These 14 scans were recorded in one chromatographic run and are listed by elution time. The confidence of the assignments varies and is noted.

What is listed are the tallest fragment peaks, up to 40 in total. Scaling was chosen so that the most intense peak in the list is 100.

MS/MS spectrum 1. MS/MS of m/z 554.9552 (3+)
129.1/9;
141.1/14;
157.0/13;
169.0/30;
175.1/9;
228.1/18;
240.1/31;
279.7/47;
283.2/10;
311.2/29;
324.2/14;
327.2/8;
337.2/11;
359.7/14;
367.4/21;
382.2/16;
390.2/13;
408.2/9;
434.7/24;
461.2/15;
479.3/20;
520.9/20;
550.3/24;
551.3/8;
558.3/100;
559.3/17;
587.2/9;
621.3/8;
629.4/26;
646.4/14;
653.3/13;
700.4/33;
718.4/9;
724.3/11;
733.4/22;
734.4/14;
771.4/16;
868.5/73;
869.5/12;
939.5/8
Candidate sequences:
1. SSAPAPAAAAPAAAPAGSAR (prob. 0.99)
Modified residues: none; Chemical formula: C70H115N23O24; Backbone bonds with an ion: 9 of 19; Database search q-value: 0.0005; Neutral mass: 1661.844 Da
Matched peaks: 558.3 -> y6; 868.5 -> y10; 279.7 -> y6(2+); 700.4 -> y8; 629.4 -> y7; 434.7 -> y10(2+); 228.1 -> b3-18 or y2-18; 559.3 -> y6 13C; 771.4 -> y9; 461.2 -> y5; 157.0 -> b2-18 or y1-18; 653.3 -> b8; 390.2 -> y4; 869.5 -> y10 13C; 724.3 -> b9; 175.1 -> b2 or y1; 327.2 -> b8(2+); 939.5 -> y11

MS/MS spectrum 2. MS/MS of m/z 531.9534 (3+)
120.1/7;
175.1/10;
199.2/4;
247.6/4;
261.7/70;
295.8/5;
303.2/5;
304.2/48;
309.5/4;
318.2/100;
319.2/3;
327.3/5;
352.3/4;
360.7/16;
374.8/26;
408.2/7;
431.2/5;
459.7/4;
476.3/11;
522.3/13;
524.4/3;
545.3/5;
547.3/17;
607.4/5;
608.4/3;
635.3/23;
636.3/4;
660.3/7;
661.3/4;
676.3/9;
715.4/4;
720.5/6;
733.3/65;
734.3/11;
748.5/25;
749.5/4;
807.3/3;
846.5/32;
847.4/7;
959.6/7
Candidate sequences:
1. RNHNLLIGEATAER (prob. 0.99)
Modified residues: none; Chemical formula: C66H112N24O22; Backbone bonds with an ion: 10 of 13; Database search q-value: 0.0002; Neutral mass: 1592.838 Da
Matched peaks: 318.2 -> b5(2+); 261.7 -> b4(2+); 733.3 -> y7; 304.2 -> y2; 846.5 -> y8; 374.8 -> b6(2+); 748.5 -> b6; 635.3 -> b5; 547.3 -> y5; 522.3 -> b4; 734.3 -> y7 13C; 476.3 -> y4; 175.1 -> y1; 676.3 -> y6; 847.4 -> y8 13C; 408.2 -> b3; 959.6 -> y9; 720.5 -> a6; 607.4 -> a5; 636.3 -> b5 13C; 715.4 -> y7-18; 749.5 -> b6 13C; 524.4 -> b9(2+)

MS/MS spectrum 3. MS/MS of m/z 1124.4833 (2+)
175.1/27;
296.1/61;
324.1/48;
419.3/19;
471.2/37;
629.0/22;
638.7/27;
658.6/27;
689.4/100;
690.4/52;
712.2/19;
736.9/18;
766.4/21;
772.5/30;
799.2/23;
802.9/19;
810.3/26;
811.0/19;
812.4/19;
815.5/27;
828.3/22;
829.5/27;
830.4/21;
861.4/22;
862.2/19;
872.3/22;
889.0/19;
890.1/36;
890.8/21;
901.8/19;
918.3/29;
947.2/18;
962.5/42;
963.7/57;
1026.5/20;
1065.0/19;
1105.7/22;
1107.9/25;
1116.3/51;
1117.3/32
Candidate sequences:
1. C[+57.0215]YFSATSAHTC[+57.0215]TGDGGGMVLR (prob. 0.90)
Modified residues: carbamidomethylation on C1 and carbamidomethylation on C11; Chemical formula: C92H142N28O32S3; Backbone bonds with an ion: 7 of 20; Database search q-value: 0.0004; Neutral mass: 2246.952 Da
Matched peaks: 689.4 -> y7; 296.1 -> a2; 690.4 -> y7 13C; 1116.3 -> prec-17(2+); 324.1 -> b2; 962.5 -> y10; 471.2 -> b3; 175.1 -> y1; 810.3 -> y16(2+); 861.4 -> y9; 712.2 -> b6-18

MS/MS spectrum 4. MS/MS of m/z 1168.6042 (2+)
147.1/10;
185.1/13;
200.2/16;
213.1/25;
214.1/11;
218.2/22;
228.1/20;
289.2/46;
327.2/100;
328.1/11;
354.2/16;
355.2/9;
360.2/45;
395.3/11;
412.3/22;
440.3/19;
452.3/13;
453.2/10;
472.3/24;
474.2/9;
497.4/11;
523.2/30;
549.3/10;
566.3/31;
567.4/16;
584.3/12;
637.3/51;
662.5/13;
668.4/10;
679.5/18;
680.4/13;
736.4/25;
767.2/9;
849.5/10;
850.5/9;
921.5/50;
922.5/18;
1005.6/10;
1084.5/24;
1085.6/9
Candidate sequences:
1. IVNIGSINGQAGQYGQVNYAAAK (prob. 0.99)
Modified residues: none; Chemical formula: C102H162N30O33; Backbone bonds with an ion: 14 of 22; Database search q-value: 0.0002; Neutral mass: 2335.194 Da
Matched peaks: 327.2 -> b3; 637.3 -> y6; 921.5 -> y9; 289.2 -> y3; 360.2 -> y4; 566.3 -> b6-18; 523.2 -> y5; 213.1 -> b2; 736.4 -> y7; 1084.5 -> y10; 218.2 -> y2; 412.3 -> a4; 440.3 -> b4; 922.5 -> y9 13C; 679.5 -> b7-18; 200.2 -> y2-18; 185.1 -> a2; 584.3 -> b6; 497.4 -> b5; 147.1 -> y1; 1005.6 -> y20(2+); 1085.6 -> y10 13C

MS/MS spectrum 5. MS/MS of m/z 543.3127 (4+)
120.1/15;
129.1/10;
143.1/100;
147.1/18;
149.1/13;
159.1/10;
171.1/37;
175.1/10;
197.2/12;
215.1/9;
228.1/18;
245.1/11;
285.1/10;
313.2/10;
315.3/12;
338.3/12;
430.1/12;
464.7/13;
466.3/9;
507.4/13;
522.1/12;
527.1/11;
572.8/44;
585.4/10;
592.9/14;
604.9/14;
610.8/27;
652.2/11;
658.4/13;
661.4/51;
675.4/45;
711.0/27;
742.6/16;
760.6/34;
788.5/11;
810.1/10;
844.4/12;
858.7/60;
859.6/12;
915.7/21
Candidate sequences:
1. AVGINPVVVHGGGPQIGAMLKR (prob. 0.99)
Modified residues: none; Chemical formula: C96H164N30O25S; Backbone bonds with an ion: 12 of 21; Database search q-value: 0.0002; Neutral mass: 2169.222 Da
Matched peaks: 143.1 -> a2; 858.7 -> y17(2+); 661.4 -> y13(2+); 675.4 -> y6; 572.8 -> y17(3+); 171.1 -> b2; 760.6 -> y15(2+); 711.0 -> y14(2+); 915.7 -> y18(2+); 228.1 -> b3; 592.9 -> y12(2+); 658.4 -> y6-17; 507.4 -> y9(2+) or y15(3+); 338.3 -> y6(2+); 788.5 -> y7; 285.1 -> y2-18; 313.2 -> a4; 175.1 -> y1; 810.1 -> y16(2+)

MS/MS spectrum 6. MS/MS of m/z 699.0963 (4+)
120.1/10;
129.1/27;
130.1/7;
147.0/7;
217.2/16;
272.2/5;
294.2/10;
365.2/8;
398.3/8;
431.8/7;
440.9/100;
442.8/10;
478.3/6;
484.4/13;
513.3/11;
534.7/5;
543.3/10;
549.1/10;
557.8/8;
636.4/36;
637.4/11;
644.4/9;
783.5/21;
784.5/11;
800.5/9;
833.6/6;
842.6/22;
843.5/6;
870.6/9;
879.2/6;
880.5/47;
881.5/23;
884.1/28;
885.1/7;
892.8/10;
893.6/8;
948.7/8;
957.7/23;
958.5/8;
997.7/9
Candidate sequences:
1. GVKLDGETPDERPSSDTEPFSALAFK (prob. 0.99)
Modified residues: none; Chemical formula: C122H189N31O44; Backbone bonds with an ion: 12 of 25; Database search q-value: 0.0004; Neutral mass: 2792.356 Da
Matched peaks: 440.9 -> y8(2+); 880.5 -> y8; 636.4 -> y6; 884.1 -> b17-18(2+); 129.1 -> a2 or y1-18; 957.7 -> b18(2+); 881.5 -> y8 13C; 842.6 -> b16(2+); 783.5 -> y7; 637.4 -> y6 13C; 784.5 -> y7 13C; 513.3 -> b5; 294.2 -> y2; 892.8 -> b17(2+); 120.1 -> F immonium; 997.7 -> y18(2+); 800.5 -> b8; 948.7 -> b18-18(2+) or y17(2+); 365.2 -> y3; 398.3 -> b4; 147.0 -> y1; 478.3 -> y4; 833.6 -> b16-18(2+)

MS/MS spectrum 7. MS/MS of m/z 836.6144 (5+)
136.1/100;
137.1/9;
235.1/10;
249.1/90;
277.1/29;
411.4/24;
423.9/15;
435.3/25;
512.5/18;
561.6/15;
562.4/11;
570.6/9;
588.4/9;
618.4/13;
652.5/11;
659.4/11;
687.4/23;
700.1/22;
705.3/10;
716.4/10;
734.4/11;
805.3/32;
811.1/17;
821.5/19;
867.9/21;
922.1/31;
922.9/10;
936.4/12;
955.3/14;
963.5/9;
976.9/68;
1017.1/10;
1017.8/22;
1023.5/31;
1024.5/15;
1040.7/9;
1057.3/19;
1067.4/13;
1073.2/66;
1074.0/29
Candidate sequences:
1. LYTEGYHVPAGEVYVATESPKGEFGVYLVSDGSNKPYR (prob. 0.90)
Modified residues: none; Chemical formula: C191H280N46O60; Backbone bonds with an ion: 13 of 37; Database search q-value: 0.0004; Neutral mass: 4178.036 Da
Matched peaks: 136.1 -> Y immonium; 249.1 -> a2; 1073.2 -> y30(3+); 922.1 -> y25(3+); 1023.5 -> y9; 277.1 -> b2; 435.3 -> y3; 411.4 -> y7(2+); 700.1 -> y12(2+) or b13-18(2+); 821.5 -> y7; 1057.3 -> y19(2+); 512.5 -> y9(2+); 811.1 -> y22(3+); 1024.5 -> y9 13C; 618.4 -> y11(2+); 936.4 -> y8; 659.4 -> b12(2+) or y5-18; 734.4 -> y20(3+); 1017.1 -> y28(3+); 705.3 -> y19(3+); 963.5 -> b8; 1040.7 -> y29(3+)

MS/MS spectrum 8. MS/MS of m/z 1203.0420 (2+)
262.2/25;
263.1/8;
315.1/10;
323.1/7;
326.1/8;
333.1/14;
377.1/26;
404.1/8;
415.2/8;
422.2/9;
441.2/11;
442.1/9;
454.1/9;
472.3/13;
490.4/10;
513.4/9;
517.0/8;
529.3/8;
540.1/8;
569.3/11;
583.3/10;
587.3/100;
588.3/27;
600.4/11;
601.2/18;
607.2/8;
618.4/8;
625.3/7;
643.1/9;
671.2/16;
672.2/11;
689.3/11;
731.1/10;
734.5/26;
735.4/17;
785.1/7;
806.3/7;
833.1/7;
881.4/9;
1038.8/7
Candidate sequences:
1. ATIANM[+15.9949]APEYGATC[+57.0215]GFFPIDDK (prob. 0.90)
Modified residues: oxidation on M6 and carbamidomethylation on C14; Chemical formula: C106H157N25O35S2; Backbone bonds with an ion: 7 of 21; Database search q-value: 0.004; Neutral mass: 2404.069 Da
Matched peaks: 587.3 -> y5; 588.3 -> y5 13C; 377.1 -> y3; 734.5 -> y6; 262.2 -> y2; 601.2 -> b6-17; 671.2 -> b7-18; 472.3 -> y4-18; 569.3 -> y5-18; 689.3 -> b7; 600.4 -> b6-18; 881.4 -> y7; 618.4 -> b6

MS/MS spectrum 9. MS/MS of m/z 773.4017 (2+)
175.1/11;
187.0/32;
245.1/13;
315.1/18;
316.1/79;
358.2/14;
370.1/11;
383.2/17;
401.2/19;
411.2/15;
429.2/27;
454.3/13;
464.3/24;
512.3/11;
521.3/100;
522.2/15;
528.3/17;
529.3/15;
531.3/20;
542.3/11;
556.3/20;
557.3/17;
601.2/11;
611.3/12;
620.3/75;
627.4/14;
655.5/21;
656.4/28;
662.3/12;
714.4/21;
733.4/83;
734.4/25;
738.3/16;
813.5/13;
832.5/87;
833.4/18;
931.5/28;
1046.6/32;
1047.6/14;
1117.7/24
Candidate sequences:
1. ADEIADVVLVGGMTR (prob. 0.99)
Modified residues: none; Chemical formula: C65H112N18O23S; Backbone bonds with an ion: 11 of 14; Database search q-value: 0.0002; Neutral mass: 1544.789 Da
Matched peaks: 521.3 -> y5; 832.5 -> y8; 733.4 -> y7; 316.1 -> b3; 620.3 -> y6; 187.0 -> b2; 1046.6 -> y10; 931.5 -> y9; 429.2 -> b4; 734.4 -> y7 13C; 1117.7 -> y11; 464.3 -> y4; 714.4 -> b7; 401.2 -> a4; 833.4 -> y8 13C; 411.2 -> b4-18; 522.2 -> y5 13C; 1047.6 -> y10 13C; 813.5 -> b8; 175.1 -> y1

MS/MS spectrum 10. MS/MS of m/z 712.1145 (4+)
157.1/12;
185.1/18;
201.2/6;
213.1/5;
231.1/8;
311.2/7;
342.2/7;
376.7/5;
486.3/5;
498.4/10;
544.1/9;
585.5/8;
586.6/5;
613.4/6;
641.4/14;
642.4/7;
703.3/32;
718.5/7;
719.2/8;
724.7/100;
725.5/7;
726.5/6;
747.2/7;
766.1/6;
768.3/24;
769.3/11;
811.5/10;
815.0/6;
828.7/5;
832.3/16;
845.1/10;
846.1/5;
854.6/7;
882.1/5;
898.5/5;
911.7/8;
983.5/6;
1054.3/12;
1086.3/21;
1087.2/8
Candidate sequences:
1. IAETEMPGLM[+15.9949]ALRDEFGAQQPLKGAR (prob. 0.80)
2. IAETEM[+15.9949]PGLMALRDEFGAQQPLKGAR (prob. 0.10)
Same sequence; the site is what is uncertain.
Neutral mass: 2844.429 Da
Matched peaks, taking the likeliest candidate: 724.7 -> y20(3+); 768.3 -> y21(3+); 1086.3 -> y20(2+); 185.1 -> b2; 641.4 -> y6; 157.1 -> a2 or y1-18; 845.1 -> y23(3+); 544.1 -> b5 or y5; 642.4 -> y6 13C

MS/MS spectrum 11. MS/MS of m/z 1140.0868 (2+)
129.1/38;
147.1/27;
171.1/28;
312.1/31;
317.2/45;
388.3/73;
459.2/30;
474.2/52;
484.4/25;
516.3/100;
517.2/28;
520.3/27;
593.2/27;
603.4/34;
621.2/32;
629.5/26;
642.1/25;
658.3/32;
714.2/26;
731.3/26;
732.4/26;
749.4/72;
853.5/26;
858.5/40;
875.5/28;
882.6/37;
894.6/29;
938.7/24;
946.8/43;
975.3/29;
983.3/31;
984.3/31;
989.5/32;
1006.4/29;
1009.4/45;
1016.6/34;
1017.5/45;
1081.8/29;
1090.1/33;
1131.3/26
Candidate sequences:
1. TPMGSFQGSLSGLSATQLGAAAVK (prob. 0.99)
Modified residues: none; Chemical formula: C98H163N27O33S; Backbone bonds with an ion: 12 of 23; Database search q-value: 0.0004; Neutral mass: 2278.159 Da
Matched peaks: 516.3 -> y6; 388.3 -> y4; 749.4 -> b7; 474.2 -> b5; 317.2 -> y3; 858.5 -> y9; 129.1 -> y1-18; 1016.6 -> y11; 989.5 -> b10-17; 621.2 -> b6; 312.1 -> b3-18; 459.2 -> y5; 894.6 -> y19-18(2+); 1006.4 -> b10; 171.1 -> a2; 875.5 -> b9-18; 517.2 -> y6 13C; 593.2 -> a6; 147.1 -> y1; 732.4 -> b7-17; 731.3 -> b7-18; 1131.3 -> prec-18(2+); 629.5 -> y7

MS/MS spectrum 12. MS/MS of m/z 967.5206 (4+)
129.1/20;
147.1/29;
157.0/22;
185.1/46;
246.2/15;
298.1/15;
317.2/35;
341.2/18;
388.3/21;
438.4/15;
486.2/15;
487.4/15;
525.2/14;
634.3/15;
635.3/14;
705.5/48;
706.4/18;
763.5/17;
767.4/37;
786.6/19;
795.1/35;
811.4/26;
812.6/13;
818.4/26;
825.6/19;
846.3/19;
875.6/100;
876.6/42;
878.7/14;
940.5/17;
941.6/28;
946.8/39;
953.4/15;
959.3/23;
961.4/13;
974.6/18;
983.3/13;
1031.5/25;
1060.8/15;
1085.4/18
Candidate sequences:
1. IALAMIEAAEAKGDLKPGGTIVEPTSGNTGVGLAM[+15.9949]VAAVK (prob. 0.90)
Modified residues: oxidation on M35; Chemical formula: C168H288N44O55S2; Backbone bonds with an ion: 14 of 39; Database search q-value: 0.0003; Neutral mass: 3866.053 Da
Matched peaks: 875.6 -> y9; 705.5 -> y7; 185.1 -> b2; 876.6 -> y9 13C; 795.1 -> y17(2+); 317.2 -> y3; 147.1 -> y1; 818.4 -> y8; 1031.5 -> y11; 157.0 -> a2; 388.3 -> y4; 129.1 -> y1-18; 974.6 -> y10; 341.2 -> a4; 706.4 -> y7 13C; 438.4 -> y9(2+); 487.4 -> y5; 246.2 -> y2; 298.1 -> b3; 634.3 -> y6

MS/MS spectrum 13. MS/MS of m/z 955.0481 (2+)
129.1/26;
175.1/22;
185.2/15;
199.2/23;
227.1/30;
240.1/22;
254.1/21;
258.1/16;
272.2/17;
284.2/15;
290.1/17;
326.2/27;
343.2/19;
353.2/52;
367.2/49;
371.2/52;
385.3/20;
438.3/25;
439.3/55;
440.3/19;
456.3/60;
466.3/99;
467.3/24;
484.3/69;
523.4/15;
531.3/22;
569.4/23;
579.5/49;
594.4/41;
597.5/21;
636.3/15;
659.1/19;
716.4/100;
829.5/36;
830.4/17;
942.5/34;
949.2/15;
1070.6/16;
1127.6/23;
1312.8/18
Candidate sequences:
1. LLGTVIGAGGGALLGQQIDR (prob. 0.99)
Modified residues: none; Chemical formula: C83H145N25O26; Backbone bonds with an ion: 13 of 19; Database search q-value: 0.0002; Neutral mass: 1908.082 Da
Matched peaks: 716.4 -> y6; 466.3 -> b5-18; 484.3 -> b5; 456.3 -> a5; 367.2 -> b4-18; 579.5 -> b6-18; 829.5 -> y7; 942.5 -> y8; 227.1 -> b2; 467.3 -> b5-18 13C; 199.2 -> a2; 1127.6 -> y11; 569.4 -> a6; 175.1 -> y1; 531.3 -> y4; 597.5 -> b6; 385.3 -> b4; 1312.8 -> y14; 272.2 -> y2-18; 290.1 -> y2; 830.4 -> y7 13C; 1070.6 -> y10; 636.3 -> b7-18; 284.2 -> b3

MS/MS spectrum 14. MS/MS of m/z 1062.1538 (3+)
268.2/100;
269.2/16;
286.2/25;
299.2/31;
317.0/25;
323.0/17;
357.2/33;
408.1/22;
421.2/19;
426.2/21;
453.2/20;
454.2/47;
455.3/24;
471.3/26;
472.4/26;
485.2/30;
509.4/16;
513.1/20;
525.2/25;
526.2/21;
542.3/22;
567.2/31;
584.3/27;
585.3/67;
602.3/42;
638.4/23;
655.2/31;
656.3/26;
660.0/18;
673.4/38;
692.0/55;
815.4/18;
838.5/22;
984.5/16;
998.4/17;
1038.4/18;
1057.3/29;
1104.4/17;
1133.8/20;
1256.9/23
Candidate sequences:
1. ATIANMAPEYGATC[+57.0215]GFFPIDDKTLDYM[+15.9949]R (prob. 0.90)
Modified residues: carbamidomethylation on C14 and oxidation on M27; Chemical formula: C140H210N34O45S3; Backbone bonds with an ion: 7 of 27; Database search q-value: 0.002; Neutral mass: 3183.440 Da
Matched peaks: 268.2 -> b3-18; 692.0 -> y11(2+); 454.2 -> b5-17; 602.3 -> b6; 673.4 -> b7; 357.2 -> b4; 655.2 -> b7-18; 485.2 -> y3; 584.3 -> b6-18; 471.3 -> b5; 286.2 -> b3; 1256.9 -> y21(2+); 453.2 -> b5-18

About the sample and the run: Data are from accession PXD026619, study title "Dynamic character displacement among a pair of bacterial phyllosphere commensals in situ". Organisms in this study: Rhizobium sp. Leaf68 and Sphingomonas sp. Leaf257. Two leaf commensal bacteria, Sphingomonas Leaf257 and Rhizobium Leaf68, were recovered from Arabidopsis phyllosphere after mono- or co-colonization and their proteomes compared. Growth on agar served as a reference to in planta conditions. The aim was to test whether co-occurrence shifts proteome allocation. Proteins were cut into peptides with trypsin. The instrument in this experiment was Orbitrap Fusion; ions were fragmented by HCD. Fragment tolerance: 0.5 m/z.